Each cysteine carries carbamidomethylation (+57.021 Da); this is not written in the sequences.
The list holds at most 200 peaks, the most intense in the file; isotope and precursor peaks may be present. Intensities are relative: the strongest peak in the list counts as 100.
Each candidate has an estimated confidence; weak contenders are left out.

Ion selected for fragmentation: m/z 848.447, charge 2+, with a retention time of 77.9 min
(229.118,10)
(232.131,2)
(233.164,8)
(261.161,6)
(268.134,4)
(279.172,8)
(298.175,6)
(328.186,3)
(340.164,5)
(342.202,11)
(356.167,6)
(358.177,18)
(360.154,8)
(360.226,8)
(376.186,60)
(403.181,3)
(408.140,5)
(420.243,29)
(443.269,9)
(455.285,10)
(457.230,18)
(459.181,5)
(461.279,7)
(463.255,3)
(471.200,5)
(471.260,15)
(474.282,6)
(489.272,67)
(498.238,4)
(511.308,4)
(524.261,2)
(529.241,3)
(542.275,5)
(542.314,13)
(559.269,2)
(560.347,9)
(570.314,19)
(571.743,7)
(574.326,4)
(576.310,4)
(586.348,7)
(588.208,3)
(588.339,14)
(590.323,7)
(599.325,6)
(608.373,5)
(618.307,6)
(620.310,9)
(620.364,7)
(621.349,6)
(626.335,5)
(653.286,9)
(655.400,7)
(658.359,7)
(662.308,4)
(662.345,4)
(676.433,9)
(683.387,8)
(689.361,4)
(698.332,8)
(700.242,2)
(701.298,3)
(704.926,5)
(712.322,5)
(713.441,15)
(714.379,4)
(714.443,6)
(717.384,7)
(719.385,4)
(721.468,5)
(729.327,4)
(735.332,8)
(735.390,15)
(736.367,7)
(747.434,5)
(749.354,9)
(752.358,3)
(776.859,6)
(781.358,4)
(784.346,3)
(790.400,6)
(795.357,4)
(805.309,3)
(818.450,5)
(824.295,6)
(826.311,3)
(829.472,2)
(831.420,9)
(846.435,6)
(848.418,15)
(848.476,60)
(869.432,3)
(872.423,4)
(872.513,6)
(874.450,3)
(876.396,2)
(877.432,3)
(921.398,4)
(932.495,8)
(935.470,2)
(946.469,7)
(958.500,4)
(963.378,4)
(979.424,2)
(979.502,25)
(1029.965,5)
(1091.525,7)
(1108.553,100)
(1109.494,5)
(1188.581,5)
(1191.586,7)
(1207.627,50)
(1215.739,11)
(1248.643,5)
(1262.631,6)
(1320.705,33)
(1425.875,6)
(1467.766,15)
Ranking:
1. EVFLVEMIDSISVSK	0.99
Formula: C76H126N16O25S; Share of listed intensity explained: 46%; Bonds covered: 8 of 14; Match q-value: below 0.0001; From protein: Vacuolar protein sorting-associated protein 45 homolog (VPS45, O49048); Protein positions: 47-61; Neutral mass: 1694.879 Da; Order not fixed by the main ion series: E1-V2, M7-I8, S10-I11, S12-K15
Peak assignments: y10 1108.553, b4 489.272, b3 376.186, y11 1207.627, y12 1320.705, y4 420.243, y9 979.502, b3-18 358.177, y7 735.390, y13 1467.766, b4-18 471.260, b5 588.339, LVE internal 342.202, b2 229.118, a5 560.347, FL-28 internal 233.164, VFL internal 360.226, b6 717.384, a4 461.279, y6 620.364, y10-17 1091.525, FL internal 261.161, DSIS internal 403.181

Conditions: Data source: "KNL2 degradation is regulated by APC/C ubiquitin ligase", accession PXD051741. Species: Arabidopsis thaliana. Recorded for this sample: extract: IgG bead affinity purification, in-gel tryptic digest. Enzymatic digestion was performed using trypsin. MS/MS acquired on maXis.